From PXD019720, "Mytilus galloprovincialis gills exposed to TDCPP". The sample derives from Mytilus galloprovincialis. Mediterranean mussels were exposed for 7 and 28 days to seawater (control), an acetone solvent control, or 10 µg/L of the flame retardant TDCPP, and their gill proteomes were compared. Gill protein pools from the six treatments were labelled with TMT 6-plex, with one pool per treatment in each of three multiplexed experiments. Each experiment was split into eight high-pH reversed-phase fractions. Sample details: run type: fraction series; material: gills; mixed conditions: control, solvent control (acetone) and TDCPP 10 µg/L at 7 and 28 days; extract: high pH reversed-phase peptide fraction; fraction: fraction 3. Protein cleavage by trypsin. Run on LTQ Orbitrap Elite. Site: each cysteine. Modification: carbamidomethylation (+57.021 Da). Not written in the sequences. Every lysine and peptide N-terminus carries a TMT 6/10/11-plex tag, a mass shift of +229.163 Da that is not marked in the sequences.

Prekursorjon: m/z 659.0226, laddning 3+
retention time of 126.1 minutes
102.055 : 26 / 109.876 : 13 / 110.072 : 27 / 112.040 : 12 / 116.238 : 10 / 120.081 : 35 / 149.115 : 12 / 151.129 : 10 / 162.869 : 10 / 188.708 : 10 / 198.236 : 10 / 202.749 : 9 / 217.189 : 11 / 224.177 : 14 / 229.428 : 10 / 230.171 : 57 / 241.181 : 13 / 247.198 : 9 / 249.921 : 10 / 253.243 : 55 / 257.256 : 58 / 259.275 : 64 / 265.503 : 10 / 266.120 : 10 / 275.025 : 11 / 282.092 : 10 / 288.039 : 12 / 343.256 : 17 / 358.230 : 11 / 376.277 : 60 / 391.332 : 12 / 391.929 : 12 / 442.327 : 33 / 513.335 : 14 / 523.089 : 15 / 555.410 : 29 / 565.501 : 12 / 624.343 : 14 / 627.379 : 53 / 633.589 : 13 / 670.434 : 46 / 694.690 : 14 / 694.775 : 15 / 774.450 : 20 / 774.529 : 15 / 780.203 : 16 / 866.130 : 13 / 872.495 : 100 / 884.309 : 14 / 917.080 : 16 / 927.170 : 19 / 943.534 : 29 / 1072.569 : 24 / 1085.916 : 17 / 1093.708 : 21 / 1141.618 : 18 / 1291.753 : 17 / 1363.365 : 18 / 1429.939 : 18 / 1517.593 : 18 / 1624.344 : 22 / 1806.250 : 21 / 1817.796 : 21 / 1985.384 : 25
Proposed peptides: {"LVLDSDAEEFGGHK": "near certain, 99%"}
Modifications: only the fixed ones | Chemical formula: C82[13C]8H141N19[15N]2O28 | Monoisotopic mass: 1974.0464 Da | Mass error: -0.2 ppm | Matched intensity: 41% | Backbone bonds with an ion: 11 of 13 | Observed mass: 1974.046 Da
Annotation:
102.055,Imm-E
110.072,Imm-H
120.081,Imm-F
230.171,cleaved tag
343.256,b1
376.277,y1
442.327,b2
513.335,y2
555.410,b3
627.379,y4
670.434,b4
774.450,y5
872.495,b6
943.534,b7
1072.569,b8